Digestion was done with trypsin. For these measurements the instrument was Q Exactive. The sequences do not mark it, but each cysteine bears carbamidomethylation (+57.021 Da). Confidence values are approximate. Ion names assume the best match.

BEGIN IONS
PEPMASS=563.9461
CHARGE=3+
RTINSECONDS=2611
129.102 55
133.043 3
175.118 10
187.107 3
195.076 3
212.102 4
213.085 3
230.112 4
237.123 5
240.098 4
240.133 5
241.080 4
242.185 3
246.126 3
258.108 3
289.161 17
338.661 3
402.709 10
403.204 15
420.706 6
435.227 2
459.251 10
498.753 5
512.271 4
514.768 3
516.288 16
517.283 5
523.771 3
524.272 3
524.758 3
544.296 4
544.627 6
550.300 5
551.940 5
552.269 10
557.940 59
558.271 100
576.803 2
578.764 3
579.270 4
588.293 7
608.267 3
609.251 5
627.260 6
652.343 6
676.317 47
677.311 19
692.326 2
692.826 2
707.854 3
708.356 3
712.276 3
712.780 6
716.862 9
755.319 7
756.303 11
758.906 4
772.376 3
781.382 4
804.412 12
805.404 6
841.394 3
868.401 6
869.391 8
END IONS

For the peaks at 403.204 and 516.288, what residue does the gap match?
Spacing 113.084 -> leucine or isoleucine (L/I), residue mass 113.084.

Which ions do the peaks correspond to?
- 175.12: y1 +R
- 289.16: y2 +N
- 403.20: y3 +N
- 516.29: y4 +L
- 676.32: y5 +C
- 338.66: y5 2+
- 804.41: y6 +K
- 402.71: y6 2+
- 459.25: y7 2+ +I
- 523.77: y8 2+ +Q(deam)
- 588.29: y9 2+ +E
- 652.34: y10 2+ +K
- 435.23: y10 3+
- 716.86: y11 2+ +E
- 781.38: y12 2+ +E
- 258.11: b2 +QE
- 707.85: y11-H2O 2+
- 772.38: y12-H2O 2+
- 240.10: b2-H2O
- 241.08: b2-NH3
- 627.26: b5-NH3
- 755.32: b6-H2O
- 756.30: b6-NH3
- 868.40: b7-H2O
- 869.39: b7-NH3
- 498.75: b8-H2O 2+
- 578.76: b9-H2O 2+
- 692.33: b11-H2O 2+
- 692.83: b11-NH3 2+
- 230.11: a2
- 557.94: prec-H2O 3+
- 558.27: prec-NH3 3+
- 242.19: IK internal
- 133.04: C(cam) immonium
- 524.27: y8 2+ isotope
- 708.36: y11-H2O 2+ isotope

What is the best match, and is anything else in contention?
QEEKEQ(deam)IKCLNNR [confident, 99%]